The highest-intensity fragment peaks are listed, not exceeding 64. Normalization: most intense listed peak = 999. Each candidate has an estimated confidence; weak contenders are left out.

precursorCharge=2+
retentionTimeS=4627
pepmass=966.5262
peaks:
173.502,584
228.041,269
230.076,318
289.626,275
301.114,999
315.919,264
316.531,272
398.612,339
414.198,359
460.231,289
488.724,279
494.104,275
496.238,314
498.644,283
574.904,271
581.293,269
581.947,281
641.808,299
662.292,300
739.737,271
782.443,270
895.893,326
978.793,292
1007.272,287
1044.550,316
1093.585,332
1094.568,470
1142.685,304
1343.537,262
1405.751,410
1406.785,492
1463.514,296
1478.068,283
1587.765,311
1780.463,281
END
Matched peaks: 230.076 b(2), 301.114 b(3), 414.198 b(4), 496.238 y(4), 581.293 b(6)-NH3, 1093.585 y(9), 1405.751 y(12)
Suggested sequence: DNALLAQLIQDKLDAYK (high, 90%)
Monoisotopic mass: 1931.0364 Da
Share of listed intensity explained: 26%
Bonds covered: 6 of 16
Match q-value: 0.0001
From protein: Syntaxin-binding protein 1 (Stxbp1, O08599)
Taxon: Mus musculus
Stretches of unproven order: D1-N2, A6-L8, I9-L13, D14-K17

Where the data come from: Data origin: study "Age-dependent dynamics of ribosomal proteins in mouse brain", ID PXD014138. The sample was sourced from Mus musculus. Digested with trypsin. Instrument: Orbitrap Fusion.